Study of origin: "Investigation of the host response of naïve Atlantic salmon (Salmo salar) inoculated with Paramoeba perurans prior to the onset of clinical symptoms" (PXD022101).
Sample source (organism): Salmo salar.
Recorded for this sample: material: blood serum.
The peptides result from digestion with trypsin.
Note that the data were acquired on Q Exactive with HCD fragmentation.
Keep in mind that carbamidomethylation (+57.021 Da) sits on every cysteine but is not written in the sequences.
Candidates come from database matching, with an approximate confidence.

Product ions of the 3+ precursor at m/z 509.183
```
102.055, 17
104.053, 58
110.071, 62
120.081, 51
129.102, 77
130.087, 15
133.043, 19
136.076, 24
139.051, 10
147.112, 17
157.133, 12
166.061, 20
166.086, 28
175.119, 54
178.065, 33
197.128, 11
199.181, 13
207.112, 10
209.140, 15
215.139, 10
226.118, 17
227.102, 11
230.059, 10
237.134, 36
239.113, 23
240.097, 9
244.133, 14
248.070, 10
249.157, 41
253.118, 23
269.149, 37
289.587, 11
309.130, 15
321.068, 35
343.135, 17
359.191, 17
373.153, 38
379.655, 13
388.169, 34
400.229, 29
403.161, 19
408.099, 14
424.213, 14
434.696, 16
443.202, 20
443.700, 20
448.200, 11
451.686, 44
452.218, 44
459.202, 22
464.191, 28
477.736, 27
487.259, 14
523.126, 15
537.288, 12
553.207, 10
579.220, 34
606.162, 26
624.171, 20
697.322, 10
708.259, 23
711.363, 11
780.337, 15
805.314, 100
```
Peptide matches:
#1 CCSDTPPEDCER - almost certain, 99%
Calculated mass: 1524.5279 Da | Explained intensity: 29% | Bond coverage: 9 of 11 | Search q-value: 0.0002 | Measured neutral mass: 1524.527 Da
Peak assignments:
* 102.055 = Imm-E
* 133.043 = a1
* 175.119 = y1
* 321.068 = b2
* 403.161 = y6^2+
* 408.099 = b3
* 451.686 = y7^2+
* 464.191 = y3
* 523.126 = b4
* 579.220 = y4
* 606.162 = b5-H2O
* 624.171 = b5
* 708.259 = y5
* 805.314 = y6